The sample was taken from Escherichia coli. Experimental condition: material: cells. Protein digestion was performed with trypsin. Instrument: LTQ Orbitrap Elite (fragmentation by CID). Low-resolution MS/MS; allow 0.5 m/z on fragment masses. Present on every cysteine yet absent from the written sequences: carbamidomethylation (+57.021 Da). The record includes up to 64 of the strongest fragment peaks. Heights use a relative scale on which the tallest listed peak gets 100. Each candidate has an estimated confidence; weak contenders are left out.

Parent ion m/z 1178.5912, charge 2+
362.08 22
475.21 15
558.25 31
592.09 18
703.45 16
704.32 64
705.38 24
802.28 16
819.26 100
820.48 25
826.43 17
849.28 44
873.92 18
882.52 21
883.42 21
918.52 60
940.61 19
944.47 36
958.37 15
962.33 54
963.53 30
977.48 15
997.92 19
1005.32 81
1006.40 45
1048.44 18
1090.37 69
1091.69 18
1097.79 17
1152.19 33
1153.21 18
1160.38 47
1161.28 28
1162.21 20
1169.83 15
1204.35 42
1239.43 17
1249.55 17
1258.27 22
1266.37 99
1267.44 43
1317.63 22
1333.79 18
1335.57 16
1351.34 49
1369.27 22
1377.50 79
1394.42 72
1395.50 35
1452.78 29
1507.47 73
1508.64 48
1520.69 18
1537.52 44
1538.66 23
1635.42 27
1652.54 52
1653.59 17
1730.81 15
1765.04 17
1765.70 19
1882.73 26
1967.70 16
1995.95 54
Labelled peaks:
475.21 y4
704.32 y6 +TQ
819.26 y7 +D
918.52 y8 +V
1005.32 y9 +S
1152.19 y10 +F
1266.37 y11 +N
1394.42 y12 +Q
1507.47 y13 +L
940.61 y16^2 +DEK
592.09 b5
849.28 b7 +EK
962.33 b8 +L
1090.37 b9 +Q
1204.35 b10 +N
1351.34 b11 +F
1537.52 b13 +SV
1652.54 b14 +D
802.28 y7-NH3
873.92 y15-H2O^2
362.08 y3 or b3
997.92 y17^2 or b17^2
1635.42 y14 or b14-NH3
705.38 y6 M+1
963.53 b8 M+1
1006.40 y9 M+1
1153.21 y10 M+1
1267.44 y11 M+1
1395.50 y12 M+1
1508.64 y13 M+1
1538.66 b13 M+1
1653.59 b14 M+1
Sequence: YVVDDEKLQNFSVDTQLQSK, probability 0.99
Formula: C103H162N26O37; Error: +3.6 ppm; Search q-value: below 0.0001